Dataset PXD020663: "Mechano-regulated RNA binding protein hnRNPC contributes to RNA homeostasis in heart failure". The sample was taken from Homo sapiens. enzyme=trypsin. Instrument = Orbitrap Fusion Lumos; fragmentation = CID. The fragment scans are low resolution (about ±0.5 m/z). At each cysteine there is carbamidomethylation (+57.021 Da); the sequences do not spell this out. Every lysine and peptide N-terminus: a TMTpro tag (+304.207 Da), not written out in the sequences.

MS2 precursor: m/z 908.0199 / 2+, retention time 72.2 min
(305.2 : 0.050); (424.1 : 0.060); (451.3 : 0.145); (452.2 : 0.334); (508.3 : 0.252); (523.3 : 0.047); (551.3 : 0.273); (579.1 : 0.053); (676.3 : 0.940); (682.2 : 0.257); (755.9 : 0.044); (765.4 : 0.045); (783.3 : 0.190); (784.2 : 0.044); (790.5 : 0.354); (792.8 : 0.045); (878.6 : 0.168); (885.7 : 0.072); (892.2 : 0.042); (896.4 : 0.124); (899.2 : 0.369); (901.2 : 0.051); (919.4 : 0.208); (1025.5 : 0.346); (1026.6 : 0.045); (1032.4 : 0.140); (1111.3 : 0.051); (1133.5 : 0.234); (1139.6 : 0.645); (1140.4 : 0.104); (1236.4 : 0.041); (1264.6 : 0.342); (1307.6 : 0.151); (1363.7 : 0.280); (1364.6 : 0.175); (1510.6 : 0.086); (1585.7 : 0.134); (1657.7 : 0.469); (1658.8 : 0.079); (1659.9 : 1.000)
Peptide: FVMTIENPAGK
Confidence: 99%
Monoisotopic mass: 1814.0257 Da | Error: -0.3 ppm | Intensity explained: 72% | Cleavages seen: 10 of 10 | From protein: Titin (TTN, Q8WZ42) | Measured neutral mass: 1814.025 Da | Order not shown by the fragments: none
Explained peaks: 424.1 a1; 451.3 y1; 452.2 b1; 508.3 y2; 523.3 a2; 551.3 b2; 676.3 y4; 682.2 b3 or y10++; 765.4 b4-H2O; 783.3 b4; 784.2 b4 M+1; 790.5 y5; 896.4 b5; 899.2 precursor-H2O++; 919.4 y6; 1025.5 b6; 1026.6 b6 M+1; 1032.4 y7; 1133.5 y8; 1139.6 b7; 1140.4 b7 M+1; 1236.4 b8; 1264.6 y9; 1307.6 b9; 1363.7 y10; 1364.6 b10